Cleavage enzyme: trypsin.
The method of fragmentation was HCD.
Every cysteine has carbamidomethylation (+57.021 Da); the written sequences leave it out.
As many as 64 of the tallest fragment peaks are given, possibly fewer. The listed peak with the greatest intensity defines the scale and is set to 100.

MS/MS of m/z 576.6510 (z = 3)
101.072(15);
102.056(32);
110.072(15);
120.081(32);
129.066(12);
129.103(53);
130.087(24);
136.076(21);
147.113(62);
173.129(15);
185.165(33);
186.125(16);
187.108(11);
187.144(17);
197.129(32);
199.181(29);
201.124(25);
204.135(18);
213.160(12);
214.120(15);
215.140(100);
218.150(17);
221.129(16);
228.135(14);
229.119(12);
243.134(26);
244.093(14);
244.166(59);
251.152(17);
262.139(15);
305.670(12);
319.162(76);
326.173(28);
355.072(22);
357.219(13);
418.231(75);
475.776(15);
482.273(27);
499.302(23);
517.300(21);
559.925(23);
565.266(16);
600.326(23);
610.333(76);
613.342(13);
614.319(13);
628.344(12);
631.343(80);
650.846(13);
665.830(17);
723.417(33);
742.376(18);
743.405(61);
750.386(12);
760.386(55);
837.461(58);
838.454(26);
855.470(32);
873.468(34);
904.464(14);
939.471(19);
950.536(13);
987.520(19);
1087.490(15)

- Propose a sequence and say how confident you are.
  {"EITRQLNLENVVGDK": "99%"}

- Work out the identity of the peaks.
  a2: 215.140
y6: 631.343
b5-H2O: 610.333
y3: 319.162
y4: 418.231
y1: 147.113
y13++: 743.405
b7-H2O: 837.461
y7: 760.386
y1-H2O: 129.103
y8: 873.468
b6-H2O: 723.417
a1: 102.056
b7: 855.470
b3-H2O: 326.173
b4-H2O: 482.273
b2: 243.134
y1-NH3: 130.087
internal ITRQ: 499.302
y5: 517.300
y9: 987.520
y7-H2O: 742.376
internal NV-CO: 186.125
b8-H2O++: 475.776
internal NV: 214.120
y2: 262.139
immonium Q: 101.072
internal EN: 244.093
internal LN: 228.135
b8-H2O: 950.536
y6-NH3: 614.319
b5-H2O++: 305.670
b5: 628.344